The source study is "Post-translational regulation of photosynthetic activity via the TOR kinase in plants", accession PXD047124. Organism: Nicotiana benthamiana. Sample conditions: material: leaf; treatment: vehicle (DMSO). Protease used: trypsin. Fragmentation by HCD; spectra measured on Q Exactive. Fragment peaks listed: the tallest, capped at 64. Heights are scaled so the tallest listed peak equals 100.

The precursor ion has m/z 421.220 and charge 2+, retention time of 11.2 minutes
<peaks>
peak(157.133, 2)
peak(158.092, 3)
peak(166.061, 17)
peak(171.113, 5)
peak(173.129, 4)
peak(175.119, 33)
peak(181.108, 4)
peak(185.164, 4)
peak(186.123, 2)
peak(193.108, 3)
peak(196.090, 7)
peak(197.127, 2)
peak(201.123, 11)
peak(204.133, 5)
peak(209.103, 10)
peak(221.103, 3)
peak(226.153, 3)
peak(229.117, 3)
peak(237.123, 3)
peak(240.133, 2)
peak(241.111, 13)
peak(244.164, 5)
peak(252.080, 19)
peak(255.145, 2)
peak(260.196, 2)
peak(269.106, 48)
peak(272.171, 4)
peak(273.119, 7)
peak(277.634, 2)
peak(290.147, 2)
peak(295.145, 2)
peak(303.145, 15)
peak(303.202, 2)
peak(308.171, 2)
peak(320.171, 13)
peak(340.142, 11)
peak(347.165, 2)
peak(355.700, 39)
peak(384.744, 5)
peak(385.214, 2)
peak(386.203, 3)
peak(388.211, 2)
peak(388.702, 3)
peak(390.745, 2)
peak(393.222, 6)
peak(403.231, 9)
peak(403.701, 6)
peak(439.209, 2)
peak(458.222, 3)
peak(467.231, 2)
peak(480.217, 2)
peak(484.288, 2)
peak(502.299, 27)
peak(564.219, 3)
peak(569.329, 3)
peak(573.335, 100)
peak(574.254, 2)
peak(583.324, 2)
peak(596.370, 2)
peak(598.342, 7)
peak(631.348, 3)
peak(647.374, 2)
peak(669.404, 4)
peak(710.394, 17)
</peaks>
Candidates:
1) MHAVIDR, 99%
Mods: none
Chemical formula: C35H60N12O10S
Calculated monoisotopic mass: 840.4276 Da
Matched intensity: 66%
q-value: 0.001
Observed mass: 840.425 Da
Fragment assignments:
<peaks>
peak(157.133, 2) ?
peak(158.092, 3) y1-NH3
peak(166.061, 17) ?
peak(171.113, 5) int AV
peak(173.129, 4) ?
peak(175.119, 33) y1
peak(181.108, 4) int HA-CO
peak(185.164, 4) ?
peak(186.123, 2) ?
peak(193.108, 3) ?
peak(196.090, 7) ?
peak(197.127, 2) ?
peak(201.123, 11) int ID-CO
peak(204.133, 5) ?
peak(209.103, 10) int HA
peak(221.103, 3) ?
peak(226.153, 3) ?
peak(229.117, 3) int ID
peak(237.123, 3) ?
peak(240.133, 2) ?
peak(241.111, 13) a2
peak(244.164, 5) ?
peak(252.080, 19) ?
peak(255.145, 2) ?
peak(260.196, 2) ?
peak(269.106, 48) b2
peak(272.171, 4) ?
peak(273.119, 7) y2-NH3
peak(277.634, 2) ?
peak(290.147, 2) y2
peak(295.145, 2) ?
peak(303.145, 15) ?
peak(303.202, 2) ?
peak(308.171, 2) int HAV
peak(320.171, 13) ?
peak(340.142, 11) b3
peak(347.165, 2) ?
peak(355.700, 39) y6²⁺
peak(384.744, 5) ?
peak(385.214, 2) y3-H2O
peak(386.203, 3) y3-NH3
peak(388.211, 2) ?
peak(388.702, 3) ?
peak(390.745, 2) ?
peak(393.222, 6) ?
peak(403.231, 9) y3
peak(403.701, 6) ?
peak(439.209, 2) b4
peak(458.222, 3) ?
peak(467.231, 2) ?
peak(480.217, 2) ?
peak(484.288, 2) y4-H2O
peak(502.299, 27) y4
peak(564.219, 3) ?
peak(569.329, 3) ?
peak(573.335, 100) y5
peak(574.254, 2) ?
peak(583.324, 2) ?
peak(596.370, 2) ?
peak(598.342, 7) ?
peak(631.348, 3) ?
peak(647.374, 2) ?
peak(669.404, 4) ?
peak(710.394, 17) y6
</peaks>